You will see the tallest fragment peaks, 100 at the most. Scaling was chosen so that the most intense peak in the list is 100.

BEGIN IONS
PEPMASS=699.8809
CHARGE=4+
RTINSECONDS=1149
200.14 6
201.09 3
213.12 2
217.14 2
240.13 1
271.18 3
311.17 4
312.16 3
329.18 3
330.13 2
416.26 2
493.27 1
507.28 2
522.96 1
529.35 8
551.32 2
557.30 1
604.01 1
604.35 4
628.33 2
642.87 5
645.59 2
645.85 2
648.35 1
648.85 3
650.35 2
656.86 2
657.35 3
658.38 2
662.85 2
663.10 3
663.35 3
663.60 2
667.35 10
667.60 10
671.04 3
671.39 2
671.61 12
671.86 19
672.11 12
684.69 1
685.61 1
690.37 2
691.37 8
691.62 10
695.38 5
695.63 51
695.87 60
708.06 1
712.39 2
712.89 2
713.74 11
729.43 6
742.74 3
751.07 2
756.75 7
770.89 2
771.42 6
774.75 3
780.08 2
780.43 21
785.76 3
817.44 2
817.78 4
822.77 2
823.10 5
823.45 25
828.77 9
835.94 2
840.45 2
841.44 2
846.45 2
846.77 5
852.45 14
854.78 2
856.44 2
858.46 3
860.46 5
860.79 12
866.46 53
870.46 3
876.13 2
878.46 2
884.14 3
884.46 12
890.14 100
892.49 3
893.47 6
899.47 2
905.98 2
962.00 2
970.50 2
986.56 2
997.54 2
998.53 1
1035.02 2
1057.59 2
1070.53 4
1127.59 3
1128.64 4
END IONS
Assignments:
ion	m/z
y3	416.26
y4	529.35
y5	658.38
y6	729.43
y7	858.46
y8	986.56
y10	1128.64
y11++	642.87
y13++	771.42
y14++	835.94
y15++	892.49
y17+++	671.04
y18+++	713.74
y19+++	756.75
y20+++	780.43
y21+++	823.45
y22+++	866.46
y23+++	890.14
b2	200.14
b3	329.18
b9++	507.28
b11++	628.33
b15++	870.46
b16++	905.98
y2-NH3	271.18
y6-NH3	712.39
y7-H2O	840.45
y7-NH3	841.44
y17-NH3++	997.54
b3-H2O	311.17
b3-NH3	312.16
prec-H2O++++	695.38
prec-NH3++++	695.63
internal AE	201.09
internal AEE	330.13
prec-NH3++++ 13C	695.87
Top hit: KAEEAEKARLEQERAAKEAEIQRL
Probability correct: 99%
Modifications: none; Chemical formula: C117H202N38O41; Matched intensity: 63%; Bonds covered: 19 of 23; From protein: OmpA-like domain-containing protein (NITMOv2_2507, A0A0K2GD97); Residues: 330-353; Residues whose order the peaks leave open: A8-R9, Q12-E13, Q22-L24

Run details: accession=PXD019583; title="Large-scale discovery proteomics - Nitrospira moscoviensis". This sample is of Nitrospira moscoviensis origin. Recorded for this sample: strain: M-1; genome: NZ_CP011801.1; material: cells; medium: NOB mineral salts medium with nitrite; setting: membrane bioreactor, steady state; extract: membrane protein fraction (DDM solubilised). The proteins were cleaved with chymotrypsin. Measurements were performed with Q Exactive as the instrument.